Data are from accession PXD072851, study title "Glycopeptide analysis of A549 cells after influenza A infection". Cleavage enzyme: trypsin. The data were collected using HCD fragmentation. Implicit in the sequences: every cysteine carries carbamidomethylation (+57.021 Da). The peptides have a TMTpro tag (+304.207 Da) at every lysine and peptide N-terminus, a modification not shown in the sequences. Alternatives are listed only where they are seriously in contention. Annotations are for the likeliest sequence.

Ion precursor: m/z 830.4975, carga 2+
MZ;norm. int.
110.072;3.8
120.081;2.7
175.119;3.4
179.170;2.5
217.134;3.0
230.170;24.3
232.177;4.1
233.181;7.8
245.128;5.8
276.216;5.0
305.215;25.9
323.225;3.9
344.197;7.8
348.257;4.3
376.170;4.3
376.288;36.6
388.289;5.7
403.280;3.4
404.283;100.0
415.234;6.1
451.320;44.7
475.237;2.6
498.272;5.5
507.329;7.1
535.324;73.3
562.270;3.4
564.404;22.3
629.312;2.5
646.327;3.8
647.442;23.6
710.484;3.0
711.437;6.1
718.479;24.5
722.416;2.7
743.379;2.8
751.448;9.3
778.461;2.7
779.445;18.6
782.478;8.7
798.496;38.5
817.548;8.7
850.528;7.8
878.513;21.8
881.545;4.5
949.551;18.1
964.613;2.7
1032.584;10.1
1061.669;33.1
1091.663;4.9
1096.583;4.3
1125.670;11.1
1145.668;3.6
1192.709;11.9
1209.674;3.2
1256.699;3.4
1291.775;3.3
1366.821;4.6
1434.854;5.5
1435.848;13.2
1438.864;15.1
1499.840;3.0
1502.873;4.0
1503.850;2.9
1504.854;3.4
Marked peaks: Imm-F at 120.081, int. PF-CO at 217.134, int. PF at 245.128, intact tag at 305.215, int. PFV at 344.197, int. MPF at 376.170, a1 at 376.288, b1 at 404.283, int. PFVA at 415.234, y1 at 451.320, int. MPFV at 475.237, a2 at 507.329, b2 at 535.324, int. PFVAM(+15.99) at 562.270, y2 at 564.404, y3-CH4SO at 647.442, y3 at 711.437, y4-CH4SO at 718.479, a4 at 751.448, b4 at 779.445, y4 at 782.478, p-CH4SO++ at 798.496, y5-CH4SO at 817.548, b5 at 878.513, y5 at 881.545, b6 at 949.551, y6-CH4SO at 964.613, b7-CH4SO at 1032.584, y7-CH4SO at 1061.669, b7 at 1096.583, y7 at 1125.670, b8-CH4SO at 1145.668, y8-CH4SO at 1192.709, b8 at 1209.674, y8 at 1256.699
Top candidate: VMPFVAM(+15.99)IK
Chance of being right: 99%
Competing matches: none in contention
Modifications: oxidation on M7
Error: +3.3 ppm
Bond coverage: 7 of 8
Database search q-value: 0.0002
From protein: Leucine--tRNA ligase, cytoplasmic (LARS1, Q9P2J5)
Protein's organism: Homo sapiens
Order not shown by the fragments: P3-F4